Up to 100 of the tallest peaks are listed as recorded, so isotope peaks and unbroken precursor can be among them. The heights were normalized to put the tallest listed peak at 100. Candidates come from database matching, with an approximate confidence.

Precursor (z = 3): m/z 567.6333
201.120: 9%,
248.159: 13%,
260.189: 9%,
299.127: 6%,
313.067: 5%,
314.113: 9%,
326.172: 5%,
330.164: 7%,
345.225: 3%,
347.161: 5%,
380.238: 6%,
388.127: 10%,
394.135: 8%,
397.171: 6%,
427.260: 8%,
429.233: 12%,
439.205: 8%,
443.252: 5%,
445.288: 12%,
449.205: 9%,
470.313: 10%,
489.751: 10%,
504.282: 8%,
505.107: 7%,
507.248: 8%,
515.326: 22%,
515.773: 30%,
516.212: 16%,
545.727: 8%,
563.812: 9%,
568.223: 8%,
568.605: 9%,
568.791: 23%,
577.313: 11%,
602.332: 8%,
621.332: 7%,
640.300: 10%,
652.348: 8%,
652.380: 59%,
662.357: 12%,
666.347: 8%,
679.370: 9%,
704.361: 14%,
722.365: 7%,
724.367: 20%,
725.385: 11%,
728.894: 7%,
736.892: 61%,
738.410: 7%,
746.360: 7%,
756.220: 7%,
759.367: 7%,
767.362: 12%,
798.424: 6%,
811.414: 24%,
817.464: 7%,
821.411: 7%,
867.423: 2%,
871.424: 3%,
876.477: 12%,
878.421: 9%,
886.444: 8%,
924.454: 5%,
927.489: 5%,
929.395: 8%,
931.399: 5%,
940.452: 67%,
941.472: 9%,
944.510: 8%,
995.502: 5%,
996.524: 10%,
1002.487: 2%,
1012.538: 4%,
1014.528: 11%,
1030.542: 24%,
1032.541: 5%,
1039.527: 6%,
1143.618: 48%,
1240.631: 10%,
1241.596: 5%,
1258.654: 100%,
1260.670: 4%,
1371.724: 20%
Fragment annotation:
* 345.225 = y3 +AVR
* 515.326 = y5 +AV
* 652.380 = y6 +H
* 1030.542 = y9 +SQY
* 515.773 = y9 2+
* 1143.618 = y10 +L
* 1258.654 = y11 +D
* 1371.724 = y12 +L
* 736.892 = y13 2+ +T
* 330.164 = b3 +EVT
* 443.252 = b4 +L
* 886.444 = b8
* 427.260 = y4-NH3
* 798.424 = y7-NH3
* 1012.538 = y9-H2O
* 563.812 = y10-NH3 2+
* 1240.631 = y11-H2O
* 1241.596 = y11-NH3
* 201.120 = a2
* 429.233 = int. VTLD
Putative peptide: EVTLDLSQYHAVAVR 99%
Formula: C75H121N21O24
Theoretical neutral mass: 1699.8893 Da
Share of listed intensity explained: 43%
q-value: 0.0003
Neutral mass: 1699.878 Da
Order taken from the database: E1-V2, S7-Q8, A11-V12, A13-R15

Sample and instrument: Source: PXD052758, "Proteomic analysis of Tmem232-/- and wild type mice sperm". The sample was taken from Mus musculus. Recorded for this sample: material: sperm from caudal epididymis; time: 8 weeks old; multiplexed genotypes: Tmem232 knockout and wild type. Enzyme: trypsin. Instrument = timsTOF Pro. The peak lists were processed by MaxQuant, which moves fragments of known charge to their 1+ m/z.